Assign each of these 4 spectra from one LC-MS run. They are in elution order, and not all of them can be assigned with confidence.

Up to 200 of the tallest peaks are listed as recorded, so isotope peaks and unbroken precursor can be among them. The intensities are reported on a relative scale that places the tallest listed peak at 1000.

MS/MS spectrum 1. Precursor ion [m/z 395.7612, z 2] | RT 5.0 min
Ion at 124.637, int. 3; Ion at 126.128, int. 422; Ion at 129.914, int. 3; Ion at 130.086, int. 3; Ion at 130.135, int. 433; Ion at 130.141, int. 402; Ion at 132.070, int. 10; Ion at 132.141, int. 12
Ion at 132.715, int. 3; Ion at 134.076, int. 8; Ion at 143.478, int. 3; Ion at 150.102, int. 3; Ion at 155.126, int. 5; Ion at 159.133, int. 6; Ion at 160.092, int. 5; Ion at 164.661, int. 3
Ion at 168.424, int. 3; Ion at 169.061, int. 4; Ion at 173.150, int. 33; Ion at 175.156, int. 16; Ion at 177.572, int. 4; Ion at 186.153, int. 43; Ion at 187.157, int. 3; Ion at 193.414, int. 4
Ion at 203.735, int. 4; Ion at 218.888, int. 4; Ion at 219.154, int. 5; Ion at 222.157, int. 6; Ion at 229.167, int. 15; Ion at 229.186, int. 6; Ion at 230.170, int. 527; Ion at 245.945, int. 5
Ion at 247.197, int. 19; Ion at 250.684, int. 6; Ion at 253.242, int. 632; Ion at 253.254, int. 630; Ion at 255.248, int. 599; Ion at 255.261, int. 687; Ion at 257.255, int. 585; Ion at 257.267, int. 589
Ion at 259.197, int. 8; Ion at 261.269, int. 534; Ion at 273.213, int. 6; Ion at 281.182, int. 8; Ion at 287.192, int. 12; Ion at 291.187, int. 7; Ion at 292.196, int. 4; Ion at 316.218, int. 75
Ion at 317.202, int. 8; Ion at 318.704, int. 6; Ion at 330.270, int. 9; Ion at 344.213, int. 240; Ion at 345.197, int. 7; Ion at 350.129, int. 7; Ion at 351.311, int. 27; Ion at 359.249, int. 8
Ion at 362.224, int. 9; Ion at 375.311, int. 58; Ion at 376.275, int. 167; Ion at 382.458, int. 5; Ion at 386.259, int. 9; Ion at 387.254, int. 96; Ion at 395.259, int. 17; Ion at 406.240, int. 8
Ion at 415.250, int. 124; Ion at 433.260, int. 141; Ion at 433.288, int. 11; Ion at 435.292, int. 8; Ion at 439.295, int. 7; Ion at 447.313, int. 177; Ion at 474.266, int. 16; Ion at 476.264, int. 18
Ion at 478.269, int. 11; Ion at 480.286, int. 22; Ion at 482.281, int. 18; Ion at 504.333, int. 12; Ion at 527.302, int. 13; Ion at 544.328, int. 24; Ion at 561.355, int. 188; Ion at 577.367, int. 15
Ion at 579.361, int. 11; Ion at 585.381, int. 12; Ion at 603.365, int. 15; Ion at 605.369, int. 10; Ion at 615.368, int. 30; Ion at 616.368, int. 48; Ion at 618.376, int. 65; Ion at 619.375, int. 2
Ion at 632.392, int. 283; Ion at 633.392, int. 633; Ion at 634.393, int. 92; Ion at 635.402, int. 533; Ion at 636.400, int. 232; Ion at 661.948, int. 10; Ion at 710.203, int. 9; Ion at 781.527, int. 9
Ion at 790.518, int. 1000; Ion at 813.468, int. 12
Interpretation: none found

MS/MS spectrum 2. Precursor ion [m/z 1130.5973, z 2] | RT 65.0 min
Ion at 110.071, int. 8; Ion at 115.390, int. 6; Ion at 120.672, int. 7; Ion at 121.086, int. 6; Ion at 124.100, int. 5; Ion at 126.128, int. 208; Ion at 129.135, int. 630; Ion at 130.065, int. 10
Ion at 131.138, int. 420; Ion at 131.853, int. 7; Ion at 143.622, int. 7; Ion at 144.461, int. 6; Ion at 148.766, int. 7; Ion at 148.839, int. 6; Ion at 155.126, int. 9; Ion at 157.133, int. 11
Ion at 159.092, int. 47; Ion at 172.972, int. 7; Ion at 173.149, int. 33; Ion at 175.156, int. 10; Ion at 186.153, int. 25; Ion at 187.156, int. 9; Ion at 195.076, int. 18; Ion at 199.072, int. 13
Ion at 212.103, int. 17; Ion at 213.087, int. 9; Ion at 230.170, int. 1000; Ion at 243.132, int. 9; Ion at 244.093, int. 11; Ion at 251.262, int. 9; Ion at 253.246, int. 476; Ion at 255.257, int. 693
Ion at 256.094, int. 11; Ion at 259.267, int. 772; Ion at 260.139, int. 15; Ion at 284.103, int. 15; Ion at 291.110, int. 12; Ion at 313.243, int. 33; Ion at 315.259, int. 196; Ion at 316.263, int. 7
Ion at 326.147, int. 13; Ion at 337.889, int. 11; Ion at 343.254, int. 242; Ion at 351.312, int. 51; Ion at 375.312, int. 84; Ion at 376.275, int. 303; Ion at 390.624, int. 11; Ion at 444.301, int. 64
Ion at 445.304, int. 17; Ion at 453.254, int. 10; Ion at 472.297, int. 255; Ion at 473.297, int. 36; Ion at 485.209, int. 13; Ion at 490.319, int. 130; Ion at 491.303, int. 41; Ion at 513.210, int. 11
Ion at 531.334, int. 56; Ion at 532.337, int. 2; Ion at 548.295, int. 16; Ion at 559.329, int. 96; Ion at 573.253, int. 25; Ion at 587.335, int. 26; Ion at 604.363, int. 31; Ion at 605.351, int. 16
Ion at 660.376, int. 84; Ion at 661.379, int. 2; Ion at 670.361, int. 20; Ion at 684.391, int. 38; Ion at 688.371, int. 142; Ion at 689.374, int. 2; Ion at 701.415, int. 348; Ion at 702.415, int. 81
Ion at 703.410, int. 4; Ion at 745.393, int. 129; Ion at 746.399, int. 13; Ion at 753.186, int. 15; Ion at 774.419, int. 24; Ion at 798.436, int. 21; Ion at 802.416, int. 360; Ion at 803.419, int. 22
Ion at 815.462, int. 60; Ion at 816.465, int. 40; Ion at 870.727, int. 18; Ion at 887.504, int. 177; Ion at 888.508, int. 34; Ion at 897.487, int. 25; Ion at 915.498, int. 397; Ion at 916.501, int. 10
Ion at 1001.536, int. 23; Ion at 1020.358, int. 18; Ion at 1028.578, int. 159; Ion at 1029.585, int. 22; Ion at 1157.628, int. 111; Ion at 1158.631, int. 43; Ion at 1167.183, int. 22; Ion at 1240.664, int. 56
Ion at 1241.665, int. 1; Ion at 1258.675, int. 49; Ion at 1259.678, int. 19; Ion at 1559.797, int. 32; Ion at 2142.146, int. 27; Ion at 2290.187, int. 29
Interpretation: not identified
Seems to contain ions of: [TMT6plex]-IESEGGLIETWNPNNK[TMT6plex]/2 at m/z 1130.10, with y1 376.275, b2 472.297, y2 490.319, b3 559.329, y3 604.363, b4 688.371, y4 701.415, b5 745.393, b6 802.416, y5 815.462, b7 915.498, y6 1001.536, b8 1028.578, b9 1157.628, b10 1258.675

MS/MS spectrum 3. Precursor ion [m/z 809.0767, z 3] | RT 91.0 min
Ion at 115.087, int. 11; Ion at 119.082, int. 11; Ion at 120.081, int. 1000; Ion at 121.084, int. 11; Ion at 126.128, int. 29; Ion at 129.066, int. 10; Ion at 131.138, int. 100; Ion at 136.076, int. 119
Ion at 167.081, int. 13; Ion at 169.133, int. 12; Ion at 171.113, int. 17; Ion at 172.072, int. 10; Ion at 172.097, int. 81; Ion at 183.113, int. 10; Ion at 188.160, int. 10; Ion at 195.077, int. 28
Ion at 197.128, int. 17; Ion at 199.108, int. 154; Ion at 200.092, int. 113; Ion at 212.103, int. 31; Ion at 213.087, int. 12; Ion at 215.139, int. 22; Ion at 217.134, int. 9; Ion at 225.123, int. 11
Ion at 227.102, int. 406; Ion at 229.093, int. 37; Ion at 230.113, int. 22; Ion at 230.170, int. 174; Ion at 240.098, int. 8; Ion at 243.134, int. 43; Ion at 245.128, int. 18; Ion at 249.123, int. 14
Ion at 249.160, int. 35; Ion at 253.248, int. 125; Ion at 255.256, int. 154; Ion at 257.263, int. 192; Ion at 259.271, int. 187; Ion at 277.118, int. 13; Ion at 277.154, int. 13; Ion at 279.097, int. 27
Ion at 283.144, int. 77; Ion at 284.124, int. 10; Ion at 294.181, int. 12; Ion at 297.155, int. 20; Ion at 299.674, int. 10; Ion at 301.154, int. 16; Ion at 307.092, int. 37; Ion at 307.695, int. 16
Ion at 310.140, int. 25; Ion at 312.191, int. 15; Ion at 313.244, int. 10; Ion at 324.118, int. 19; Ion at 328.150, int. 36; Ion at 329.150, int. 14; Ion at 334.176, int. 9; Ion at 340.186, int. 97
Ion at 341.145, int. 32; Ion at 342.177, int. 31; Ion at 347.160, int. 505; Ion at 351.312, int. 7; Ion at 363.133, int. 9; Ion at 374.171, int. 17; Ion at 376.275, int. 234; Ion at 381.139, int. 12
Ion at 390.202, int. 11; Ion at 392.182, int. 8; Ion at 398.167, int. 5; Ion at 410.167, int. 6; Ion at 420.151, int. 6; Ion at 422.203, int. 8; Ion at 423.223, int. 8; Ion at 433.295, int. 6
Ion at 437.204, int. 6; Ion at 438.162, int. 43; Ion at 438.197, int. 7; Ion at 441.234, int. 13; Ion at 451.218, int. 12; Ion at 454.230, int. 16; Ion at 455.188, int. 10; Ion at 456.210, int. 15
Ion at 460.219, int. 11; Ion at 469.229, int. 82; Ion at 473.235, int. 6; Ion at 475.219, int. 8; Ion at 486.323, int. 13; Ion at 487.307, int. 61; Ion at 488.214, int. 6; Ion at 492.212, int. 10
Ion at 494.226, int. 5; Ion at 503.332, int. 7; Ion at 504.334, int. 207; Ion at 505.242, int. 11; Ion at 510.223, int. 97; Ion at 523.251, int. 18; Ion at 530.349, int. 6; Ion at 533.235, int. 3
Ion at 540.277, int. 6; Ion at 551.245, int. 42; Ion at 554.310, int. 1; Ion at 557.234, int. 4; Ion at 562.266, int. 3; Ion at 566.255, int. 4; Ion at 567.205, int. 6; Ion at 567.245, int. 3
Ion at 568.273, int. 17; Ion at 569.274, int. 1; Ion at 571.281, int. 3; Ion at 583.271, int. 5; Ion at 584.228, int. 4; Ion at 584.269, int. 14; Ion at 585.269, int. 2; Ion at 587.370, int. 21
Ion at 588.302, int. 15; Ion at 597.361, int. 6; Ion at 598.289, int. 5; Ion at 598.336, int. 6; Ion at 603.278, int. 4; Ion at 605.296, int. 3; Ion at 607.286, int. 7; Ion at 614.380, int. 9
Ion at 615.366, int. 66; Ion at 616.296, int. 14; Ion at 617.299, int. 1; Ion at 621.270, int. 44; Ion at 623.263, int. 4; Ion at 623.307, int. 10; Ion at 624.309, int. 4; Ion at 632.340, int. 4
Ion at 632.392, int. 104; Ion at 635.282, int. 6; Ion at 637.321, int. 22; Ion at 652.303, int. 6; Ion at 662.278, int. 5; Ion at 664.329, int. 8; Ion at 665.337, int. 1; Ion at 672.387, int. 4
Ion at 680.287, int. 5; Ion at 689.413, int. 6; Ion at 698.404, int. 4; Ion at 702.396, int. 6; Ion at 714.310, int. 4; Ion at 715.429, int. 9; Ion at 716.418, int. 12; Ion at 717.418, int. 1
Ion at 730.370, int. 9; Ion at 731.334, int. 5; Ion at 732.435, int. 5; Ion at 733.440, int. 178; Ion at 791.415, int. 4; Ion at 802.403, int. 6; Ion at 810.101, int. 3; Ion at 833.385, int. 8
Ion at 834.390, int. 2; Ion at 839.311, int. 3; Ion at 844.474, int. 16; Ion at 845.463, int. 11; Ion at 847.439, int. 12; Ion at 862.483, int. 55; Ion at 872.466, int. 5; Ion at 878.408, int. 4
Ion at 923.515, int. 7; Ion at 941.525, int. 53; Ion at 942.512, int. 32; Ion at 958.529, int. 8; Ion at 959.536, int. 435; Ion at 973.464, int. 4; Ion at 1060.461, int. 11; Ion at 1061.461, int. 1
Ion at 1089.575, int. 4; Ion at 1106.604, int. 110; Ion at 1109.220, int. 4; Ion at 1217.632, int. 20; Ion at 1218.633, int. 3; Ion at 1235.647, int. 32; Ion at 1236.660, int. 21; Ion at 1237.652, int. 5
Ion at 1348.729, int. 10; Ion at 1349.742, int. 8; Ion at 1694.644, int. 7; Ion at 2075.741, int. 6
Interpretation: unknown

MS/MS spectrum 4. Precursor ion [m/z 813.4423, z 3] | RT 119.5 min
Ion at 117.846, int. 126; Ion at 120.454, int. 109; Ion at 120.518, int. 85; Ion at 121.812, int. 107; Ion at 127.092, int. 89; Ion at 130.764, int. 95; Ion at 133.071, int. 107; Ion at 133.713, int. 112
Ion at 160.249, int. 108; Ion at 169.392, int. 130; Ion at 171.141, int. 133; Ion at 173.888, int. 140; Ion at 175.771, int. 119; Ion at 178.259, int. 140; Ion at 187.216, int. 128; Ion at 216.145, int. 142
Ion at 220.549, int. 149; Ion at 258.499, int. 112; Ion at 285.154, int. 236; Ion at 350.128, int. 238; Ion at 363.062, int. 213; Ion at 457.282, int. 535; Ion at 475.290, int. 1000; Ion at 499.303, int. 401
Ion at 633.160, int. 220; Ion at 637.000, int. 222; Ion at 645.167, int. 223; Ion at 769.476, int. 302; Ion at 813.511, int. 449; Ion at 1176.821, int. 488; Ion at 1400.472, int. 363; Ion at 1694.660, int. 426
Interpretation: unassigned

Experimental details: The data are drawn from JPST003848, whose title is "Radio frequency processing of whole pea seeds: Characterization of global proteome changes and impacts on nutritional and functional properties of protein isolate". Taxonomy: Lathyrus oleraceus subsp. oleraceus. Conditions of this sample: material: seed protein isolate. Protease for the digest: trypsin. The data come from Q Exactive.